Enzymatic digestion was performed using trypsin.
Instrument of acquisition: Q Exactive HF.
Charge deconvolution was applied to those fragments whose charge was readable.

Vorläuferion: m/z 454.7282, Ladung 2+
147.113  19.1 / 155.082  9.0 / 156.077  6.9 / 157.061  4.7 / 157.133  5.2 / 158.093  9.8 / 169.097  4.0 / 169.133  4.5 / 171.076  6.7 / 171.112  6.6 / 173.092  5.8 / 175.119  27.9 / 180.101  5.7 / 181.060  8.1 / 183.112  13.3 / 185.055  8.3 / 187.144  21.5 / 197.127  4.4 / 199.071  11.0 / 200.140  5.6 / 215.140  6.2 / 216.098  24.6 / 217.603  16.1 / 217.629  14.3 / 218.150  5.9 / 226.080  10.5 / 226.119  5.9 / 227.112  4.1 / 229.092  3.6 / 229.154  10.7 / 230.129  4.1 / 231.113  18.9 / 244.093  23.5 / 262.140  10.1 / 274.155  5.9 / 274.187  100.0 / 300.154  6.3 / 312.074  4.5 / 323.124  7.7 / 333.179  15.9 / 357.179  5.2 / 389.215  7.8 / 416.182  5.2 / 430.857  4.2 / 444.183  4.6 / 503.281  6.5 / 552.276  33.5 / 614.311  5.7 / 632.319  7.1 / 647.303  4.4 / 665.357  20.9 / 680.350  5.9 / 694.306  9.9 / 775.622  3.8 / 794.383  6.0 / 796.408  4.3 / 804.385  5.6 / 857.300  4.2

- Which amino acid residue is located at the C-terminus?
  Arginine, i.e. R.

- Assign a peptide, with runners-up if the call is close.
  NEIYDVR
Chance of being right: 99%

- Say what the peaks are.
  - 158.093: y1-NH3
- 175.119: y1
- 216.098: a2
- 226.080: b2-H2O
- 244.093: b2
- 274.187: y2
- 357.179: b3
- 389.215: y3
- 552.276: y4
- 665.357: y5

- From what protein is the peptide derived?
  Structural maintenance of chromosomes protein 6 (SMC6, Q96SB8), residues 569 to 575.

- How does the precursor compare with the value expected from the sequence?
  By calculation the m/z is 454.7272, which means an error of +2.1 ppm.

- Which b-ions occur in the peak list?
  b2 and b3.